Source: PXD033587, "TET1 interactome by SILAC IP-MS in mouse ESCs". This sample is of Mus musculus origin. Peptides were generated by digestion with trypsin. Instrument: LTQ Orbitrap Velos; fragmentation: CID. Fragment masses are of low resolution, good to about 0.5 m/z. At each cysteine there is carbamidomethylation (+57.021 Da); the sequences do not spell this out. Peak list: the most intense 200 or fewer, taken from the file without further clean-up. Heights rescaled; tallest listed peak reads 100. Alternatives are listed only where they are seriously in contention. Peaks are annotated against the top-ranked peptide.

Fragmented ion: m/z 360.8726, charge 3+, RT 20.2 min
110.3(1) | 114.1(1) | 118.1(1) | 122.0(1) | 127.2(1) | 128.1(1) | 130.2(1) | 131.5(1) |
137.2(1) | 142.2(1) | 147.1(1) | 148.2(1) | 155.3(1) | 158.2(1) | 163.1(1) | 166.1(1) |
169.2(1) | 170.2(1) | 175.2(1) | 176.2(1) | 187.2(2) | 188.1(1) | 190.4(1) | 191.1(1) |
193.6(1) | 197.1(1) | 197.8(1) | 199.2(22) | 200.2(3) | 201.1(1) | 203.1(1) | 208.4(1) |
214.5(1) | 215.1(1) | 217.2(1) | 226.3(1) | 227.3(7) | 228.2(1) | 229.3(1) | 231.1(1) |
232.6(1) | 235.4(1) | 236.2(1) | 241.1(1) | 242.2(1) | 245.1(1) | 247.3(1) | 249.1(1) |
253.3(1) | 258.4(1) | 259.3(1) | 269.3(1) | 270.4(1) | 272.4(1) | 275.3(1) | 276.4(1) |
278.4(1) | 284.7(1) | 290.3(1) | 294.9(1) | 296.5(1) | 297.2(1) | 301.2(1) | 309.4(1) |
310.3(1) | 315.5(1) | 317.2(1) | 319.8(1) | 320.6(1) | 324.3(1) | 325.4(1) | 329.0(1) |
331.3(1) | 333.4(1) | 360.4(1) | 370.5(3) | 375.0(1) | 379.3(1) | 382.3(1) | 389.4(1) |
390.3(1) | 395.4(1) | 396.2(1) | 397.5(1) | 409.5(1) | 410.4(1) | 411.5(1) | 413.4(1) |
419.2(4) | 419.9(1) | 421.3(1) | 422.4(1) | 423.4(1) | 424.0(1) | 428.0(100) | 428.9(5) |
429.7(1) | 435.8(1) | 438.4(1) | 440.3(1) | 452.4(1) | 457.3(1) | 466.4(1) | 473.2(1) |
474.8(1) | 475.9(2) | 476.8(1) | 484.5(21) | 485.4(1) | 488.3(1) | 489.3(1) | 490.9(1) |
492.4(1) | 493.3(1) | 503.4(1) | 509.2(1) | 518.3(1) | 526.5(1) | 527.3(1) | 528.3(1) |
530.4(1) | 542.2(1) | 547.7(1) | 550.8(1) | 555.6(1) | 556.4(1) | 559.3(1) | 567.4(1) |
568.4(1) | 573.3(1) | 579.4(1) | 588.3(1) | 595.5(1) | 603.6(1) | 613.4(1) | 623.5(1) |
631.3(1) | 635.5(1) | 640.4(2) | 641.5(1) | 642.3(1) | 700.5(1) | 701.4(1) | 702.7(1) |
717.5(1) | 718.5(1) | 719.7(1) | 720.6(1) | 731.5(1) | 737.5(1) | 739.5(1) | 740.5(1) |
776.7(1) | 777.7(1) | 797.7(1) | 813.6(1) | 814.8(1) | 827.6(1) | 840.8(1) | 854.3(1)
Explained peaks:
- a2, 199.2
- b2, 227.3
- y6++, 370.5
- y7++, 428.0
- y8++, 484.5
- y5, 640.4
- y5 isotope, 641.5
Top candidate: LIDVNHYAK[Label:13C(6)15N(2)] (near certain)
Modifications: a heavy SILAC label on K9; Bonds covered: 4 of 8; Species: Mus musculus